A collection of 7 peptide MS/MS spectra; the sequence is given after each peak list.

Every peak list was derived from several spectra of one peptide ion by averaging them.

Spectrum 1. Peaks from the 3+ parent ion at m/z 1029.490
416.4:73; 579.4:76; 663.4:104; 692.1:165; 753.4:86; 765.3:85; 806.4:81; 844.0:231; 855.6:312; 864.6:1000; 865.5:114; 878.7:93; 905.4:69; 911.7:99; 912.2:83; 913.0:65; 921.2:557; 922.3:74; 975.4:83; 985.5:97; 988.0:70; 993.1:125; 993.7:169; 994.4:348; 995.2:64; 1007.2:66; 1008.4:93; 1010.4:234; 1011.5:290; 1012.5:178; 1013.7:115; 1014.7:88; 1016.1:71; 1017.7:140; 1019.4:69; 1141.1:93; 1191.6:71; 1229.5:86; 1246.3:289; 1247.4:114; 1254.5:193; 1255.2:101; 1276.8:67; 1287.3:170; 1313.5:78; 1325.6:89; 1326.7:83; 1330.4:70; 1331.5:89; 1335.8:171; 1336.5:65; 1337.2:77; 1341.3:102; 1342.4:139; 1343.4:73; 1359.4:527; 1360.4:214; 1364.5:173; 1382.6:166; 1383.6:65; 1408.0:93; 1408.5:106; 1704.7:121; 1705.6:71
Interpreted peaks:
  663.4 y11^2
  692.1 y6
  765.3 y13^2
  806.4 y7
  844.0 b16-H2O^2
  855.6 y15-H2O^2 or y15-NH3^2
  864.6 y15^2
  905.4 y8
  911.7 y16-H2O^2
  921.2 y16^2
  985.5 y17-H2O^2
  994.4 y17^2
  1010.4 b19^2
  1141.1 b21^2
  1246.3 b12
  1247.4 b12 M+1
  1254.5 b23^2
  1325.6 y11
  1326.7 y11 M+1
  1331.5 a13
  1335.8 b24^2
  1341.3 b13-H2O
  1342.4 b13-NH3
  1343.4 b13-NH3 M+1
  1359.4 b13
  1360.4 b13 M+1
  1364.5 b25^2 or y12-H2O
  1382.6 y12
  1383.6 y12 M+1
  1408.5 b26^2
  1704.7 b16
  1705.6 b16 M+1
Possible identities:
1. SPATDLDDNLGFLPTFGPC[Carbamidomethyl]YVNLYGSPR [0.90]

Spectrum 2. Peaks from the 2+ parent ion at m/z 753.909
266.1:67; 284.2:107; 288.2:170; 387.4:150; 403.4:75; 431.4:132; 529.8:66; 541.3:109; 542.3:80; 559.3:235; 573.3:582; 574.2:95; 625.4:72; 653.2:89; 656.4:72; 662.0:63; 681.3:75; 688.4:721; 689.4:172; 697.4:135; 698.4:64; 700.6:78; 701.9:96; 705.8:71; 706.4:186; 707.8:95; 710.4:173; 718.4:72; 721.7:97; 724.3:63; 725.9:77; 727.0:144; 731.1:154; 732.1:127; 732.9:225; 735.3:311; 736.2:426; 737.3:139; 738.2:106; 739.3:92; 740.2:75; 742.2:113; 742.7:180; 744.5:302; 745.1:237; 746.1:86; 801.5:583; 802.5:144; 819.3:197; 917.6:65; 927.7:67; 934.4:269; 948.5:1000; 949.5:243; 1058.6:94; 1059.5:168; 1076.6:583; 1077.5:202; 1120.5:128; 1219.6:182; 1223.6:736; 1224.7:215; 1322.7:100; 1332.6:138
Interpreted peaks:
  266.1 b3-H2O
  284.2 b3
  288.2 y2
  387.4 y3
  529.8 y8-H2O^2
  541.3 b5-H2O
  559.3 b5
  573.3 y4
  574.2 y4 M+1
  662.0 y10^2
  688.4 y5
  689.4 y5 M+1
  706.4 b6
  710.4 y11^2
  744.5 p-H2O^2
  801.5 y6
  802.5 y6 M+1
  819.3 b7
  934.4 b8
  948.5 y7
  949.5 y7 M+1
  1058.6 y8-H2O
  1076.6 y8
  1077.5 y8 M+1
  1120.5 b9
  1219.6 b10
  1223.6 y9
  1224.7 y9 M+1
  1322.7 y10
  1332.6 b11
Possible identities:
1. SPVFQFLDWVLR [0.99]

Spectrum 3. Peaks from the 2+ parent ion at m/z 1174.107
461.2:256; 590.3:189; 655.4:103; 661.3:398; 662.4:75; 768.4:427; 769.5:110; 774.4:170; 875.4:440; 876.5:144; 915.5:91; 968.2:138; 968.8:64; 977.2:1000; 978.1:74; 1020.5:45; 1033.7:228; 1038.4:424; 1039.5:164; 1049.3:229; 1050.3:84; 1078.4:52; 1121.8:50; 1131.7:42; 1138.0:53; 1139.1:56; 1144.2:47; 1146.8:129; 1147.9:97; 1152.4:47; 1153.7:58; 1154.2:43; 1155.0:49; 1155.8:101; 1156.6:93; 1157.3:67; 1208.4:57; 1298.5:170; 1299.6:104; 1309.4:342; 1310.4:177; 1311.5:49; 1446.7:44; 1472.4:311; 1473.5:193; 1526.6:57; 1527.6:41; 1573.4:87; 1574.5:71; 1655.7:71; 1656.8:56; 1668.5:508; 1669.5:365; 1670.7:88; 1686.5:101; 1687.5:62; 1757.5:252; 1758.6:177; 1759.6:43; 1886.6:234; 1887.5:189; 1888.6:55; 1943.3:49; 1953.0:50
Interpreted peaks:
  461.2 y4
  590.3 y5
  661.3 y6
  662.4 y6 M+1
  774.4 y7
  875.4 y8
  876.5 y8 M+1
  977.2 y17^2
  1020.5 y9-H2O
  1033.7 y18^2
  1038.4 y9
  1039.5 y9 M+1
  1049.3 b10
  1050.3 b10 M+1
  1298.5 y11
  1299.6 y11 M+1
  1309.4 b12
  1310.4 b12 M+1
  1472.4 b13
  1473.5 b13 M+1
  1526.6 y13
  1527.6 y13 M+1
  1655.7 y14
  1656.8 y14 M+1
  1953.0 y17
Possible identities:
1. Q[Gln->pyro-Glu]GLLPSLEDLLFYTIAEGQEK [0.99]

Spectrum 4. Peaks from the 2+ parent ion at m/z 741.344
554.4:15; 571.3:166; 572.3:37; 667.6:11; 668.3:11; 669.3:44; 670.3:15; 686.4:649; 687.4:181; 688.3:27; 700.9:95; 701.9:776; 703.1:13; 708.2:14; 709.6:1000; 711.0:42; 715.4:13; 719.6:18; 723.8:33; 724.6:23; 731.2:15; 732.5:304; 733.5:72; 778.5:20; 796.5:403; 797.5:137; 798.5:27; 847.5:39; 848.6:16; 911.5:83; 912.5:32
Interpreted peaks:
  571.3 b5
  572.3 b5 M+1
  669.3 b6-NH3
  670.3 b6-NH3 M+1
  686.4 b6
  687.4 b6 M+1
  732.5 p-H2O^2
  796.5 y6
  797.5 y6 M+1
  911.5 y7
  912.5 y7 M+1
Possible identities:
1. RQNGDDPLM[Oxidation]TYR [0.90]

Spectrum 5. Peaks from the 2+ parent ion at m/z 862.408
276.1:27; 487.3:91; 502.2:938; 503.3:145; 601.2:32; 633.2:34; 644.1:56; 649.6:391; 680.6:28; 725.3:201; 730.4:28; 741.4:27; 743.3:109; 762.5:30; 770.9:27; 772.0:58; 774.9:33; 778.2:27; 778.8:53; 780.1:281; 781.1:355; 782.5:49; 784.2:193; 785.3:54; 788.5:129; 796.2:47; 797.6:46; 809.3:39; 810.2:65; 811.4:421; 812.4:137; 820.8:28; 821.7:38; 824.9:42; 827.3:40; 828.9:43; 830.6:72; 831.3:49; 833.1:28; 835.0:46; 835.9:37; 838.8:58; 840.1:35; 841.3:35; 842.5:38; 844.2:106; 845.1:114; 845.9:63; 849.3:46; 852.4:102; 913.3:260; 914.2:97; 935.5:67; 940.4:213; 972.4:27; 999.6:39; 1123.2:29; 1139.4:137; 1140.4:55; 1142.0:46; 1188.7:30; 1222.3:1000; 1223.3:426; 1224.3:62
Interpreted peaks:
  276.1 y2
  502.2 y4
  503.3 y4 M+1
  601.2 y5
  649.6 y11^2
  784.2 b7
  785.3 b7 M+1
  811.4 y7
  812.4 y7 M+1
  913.3 b8
  914.2 b8 M+1
  940.4 y8
  1222.3 b11
  1223.3 b11 M+1
Possible identities:
1. Q[Gln->pyro-Glu]EDAPM[Oxidation]IEPLVPEEK [0.90]

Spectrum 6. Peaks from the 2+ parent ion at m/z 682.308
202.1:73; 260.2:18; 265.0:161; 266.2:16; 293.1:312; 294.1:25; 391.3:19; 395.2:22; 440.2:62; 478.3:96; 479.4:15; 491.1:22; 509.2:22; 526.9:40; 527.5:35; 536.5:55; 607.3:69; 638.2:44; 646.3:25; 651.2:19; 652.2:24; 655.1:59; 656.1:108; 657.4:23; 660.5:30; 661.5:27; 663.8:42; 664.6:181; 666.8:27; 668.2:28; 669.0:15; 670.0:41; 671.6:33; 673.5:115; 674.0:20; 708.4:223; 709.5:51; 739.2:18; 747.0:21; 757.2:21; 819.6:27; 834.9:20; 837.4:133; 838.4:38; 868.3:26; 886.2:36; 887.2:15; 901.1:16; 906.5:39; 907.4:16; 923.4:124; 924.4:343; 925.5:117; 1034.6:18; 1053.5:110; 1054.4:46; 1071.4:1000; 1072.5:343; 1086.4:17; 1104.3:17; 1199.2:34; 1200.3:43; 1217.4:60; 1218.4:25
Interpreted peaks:
  260.2 y2
  265.0 a2
  293.1 b2
  391.3 y3
  440.2 b3
  478.3 y4
  479.4 y4 M+1
  509.2 b4-H2O
  607.3 y5
  638.2 b5-H2O
  656.1 b5
  673.5 p-H2O^2
  708.4 y6
  709.5 y6 M+1
  757.2 b6
  837.4 y7
  838.4 y7 M+1
  868.3 b7-H2O
  886.2 b7
  887.2 b7 M+1
  906.5 y8-H2O
  924.4 y8
  925.5 y8 M+1
  1053.5 y9-H2O
  1071.4 y9
  1072.5 y9 M+1
  1086.4 b9-H2O
  1217.4 b10
  1218.4 b10 M+1
Possible identities:
1. YEFSETESMLK [0.99]

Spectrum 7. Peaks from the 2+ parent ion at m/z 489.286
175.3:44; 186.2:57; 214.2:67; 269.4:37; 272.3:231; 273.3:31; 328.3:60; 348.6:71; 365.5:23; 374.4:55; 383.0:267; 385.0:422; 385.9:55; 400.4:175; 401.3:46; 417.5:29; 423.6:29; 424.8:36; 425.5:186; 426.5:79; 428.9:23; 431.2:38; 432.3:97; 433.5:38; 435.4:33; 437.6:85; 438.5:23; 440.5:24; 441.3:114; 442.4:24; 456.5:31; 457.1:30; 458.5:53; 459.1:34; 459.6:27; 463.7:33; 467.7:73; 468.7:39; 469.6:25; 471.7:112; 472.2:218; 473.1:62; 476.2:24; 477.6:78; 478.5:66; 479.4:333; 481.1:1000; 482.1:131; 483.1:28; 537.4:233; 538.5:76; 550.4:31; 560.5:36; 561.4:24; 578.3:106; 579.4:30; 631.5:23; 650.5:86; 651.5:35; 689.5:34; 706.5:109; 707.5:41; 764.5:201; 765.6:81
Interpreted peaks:
  175.3 y1
  186.2 a2
  214.2 b2
  272.3 y2
  328.3 b3
  383.0 y6^2
  400.4 y3
  401.3 y3 M+1
  432.3 y7^2
  441.3 b4
  442.4 b4 M+1
  537.4 y4
  538.5 y4 M+1
  550.4 a5
  578.3 b5
  579.4 b5 M+1
  650.5 y5
  651.5 y5 M+1
  689.5 b6-NH3
  706.5 b6
  707.5 b6 M+1
  764.5 y6
  765.6 y6 M+1
Possible identities:
1. NVNLHKPR [0.99]

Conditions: Sample source (organism): Rattus norvegicus. Fragment ions were generated by CID. Fragments were measured at unit resolution, so match them within 0.5 m/z.